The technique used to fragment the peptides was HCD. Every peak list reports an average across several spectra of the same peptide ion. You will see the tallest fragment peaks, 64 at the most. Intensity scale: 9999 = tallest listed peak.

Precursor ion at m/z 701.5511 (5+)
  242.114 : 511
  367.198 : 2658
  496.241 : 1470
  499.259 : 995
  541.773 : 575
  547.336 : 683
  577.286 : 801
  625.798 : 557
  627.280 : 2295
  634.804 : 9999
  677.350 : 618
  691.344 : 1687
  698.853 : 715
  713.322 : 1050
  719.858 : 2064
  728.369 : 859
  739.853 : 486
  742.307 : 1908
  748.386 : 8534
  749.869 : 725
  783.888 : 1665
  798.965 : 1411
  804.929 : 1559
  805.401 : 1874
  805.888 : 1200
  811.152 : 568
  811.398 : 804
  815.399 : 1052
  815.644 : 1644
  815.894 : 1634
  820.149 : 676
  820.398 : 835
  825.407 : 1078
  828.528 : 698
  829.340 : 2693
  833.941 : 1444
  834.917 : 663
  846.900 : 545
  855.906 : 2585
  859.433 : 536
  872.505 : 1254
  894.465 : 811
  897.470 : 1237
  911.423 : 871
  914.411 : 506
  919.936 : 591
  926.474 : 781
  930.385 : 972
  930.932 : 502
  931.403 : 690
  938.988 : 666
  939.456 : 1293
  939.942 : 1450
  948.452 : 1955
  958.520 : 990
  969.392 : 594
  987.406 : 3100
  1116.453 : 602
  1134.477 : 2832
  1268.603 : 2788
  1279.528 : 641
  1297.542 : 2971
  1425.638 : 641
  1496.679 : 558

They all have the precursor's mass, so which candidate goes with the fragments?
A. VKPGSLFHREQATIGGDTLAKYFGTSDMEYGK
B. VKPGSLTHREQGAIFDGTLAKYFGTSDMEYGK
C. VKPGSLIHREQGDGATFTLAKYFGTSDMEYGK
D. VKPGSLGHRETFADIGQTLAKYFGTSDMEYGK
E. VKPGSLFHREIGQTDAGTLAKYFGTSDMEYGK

D

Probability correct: 0.99
Peak assignments: 242.114 = internal-PGS, 367.198 = y3, 496.241 = y4, 499.259 = b14+++, 627.280 = y5, 713.322 = y12++, 742.307 = y6, 748.386 = b14++, 804.929 = b15++, 829.340 = y7, 846.900 = y15-H2O++, 855.906 = y15++, 897.470 = b17++, 911.423 = y16-NH3++, 919.936 = y16++, 930.385 = y8, 931.403 = y8 iso1, 938.988 = b18-H2O++, 948.452 = y17++, 969.392 = y9-H2O, 987.406 = y9, 1134.477 = y10, 1279.528 = y11-H2O, 1297.542 = y11, 1425.638 = y12, 1496.679 = y13